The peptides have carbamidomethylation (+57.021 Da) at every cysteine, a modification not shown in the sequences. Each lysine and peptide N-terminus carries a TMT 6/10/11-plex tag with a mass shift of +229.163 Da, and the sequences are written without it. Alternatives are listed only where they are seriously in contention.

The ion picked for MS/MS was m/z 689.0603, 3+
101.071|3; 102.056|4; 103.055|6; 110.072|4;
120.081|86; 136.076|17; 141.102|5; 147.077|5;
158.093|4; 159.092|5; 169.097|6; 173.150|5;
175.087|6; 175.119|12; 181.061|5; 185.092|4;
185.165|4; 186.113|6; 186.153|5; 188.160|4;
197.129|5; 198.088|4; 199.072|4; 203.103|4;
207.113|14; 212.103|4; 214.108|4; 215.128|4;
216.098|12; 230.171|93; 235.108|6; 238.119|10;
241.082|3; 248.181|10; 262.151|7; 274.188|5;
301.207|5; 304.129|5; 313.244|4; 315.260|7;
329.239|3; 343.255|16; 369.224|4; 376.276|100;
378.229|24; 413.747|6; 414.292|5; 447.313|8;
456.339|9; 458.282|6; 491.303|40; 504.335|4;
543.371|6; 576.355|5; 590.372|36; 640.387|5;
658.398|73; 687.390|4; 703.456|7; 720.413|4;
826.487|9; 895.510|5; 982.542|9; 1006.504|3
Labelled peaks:
101.071	immonium Q
120.081	immonium F
141.102	internal PA-CO
169.097	internal PA
198.088	internal SQ-H2O
207.113	internal SF-CO
216.098	internal SQ
230.171	tag ion
235.108	internal SF
315.260	a1
343.255	b1
376.276	y1
456.339	b2
491.303	y2
543.371	b3
590.372	y3
640.387	b4-H2O
658.398	b4
703.456	y4
826.487	b6
895.510	b7-H2O
982.542	b8-H2O
ID: LLSDPASSFSQLVDK, 99%
Chemical formula: C87[13C]8H155N19[15N]2O29; Precursor mass error: +4.0 ppm; Cleavages seen: 9 of 14; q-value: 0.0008; Precursor neutral mass: 2064.159 Da

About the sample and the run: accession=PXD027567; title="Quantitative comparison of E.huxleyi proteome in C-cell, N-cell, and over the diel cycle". Species of origin: Emiliania huxleyi. Digestion: trypsin. Data were collected with HCD fragmentation on Q Exactive HF.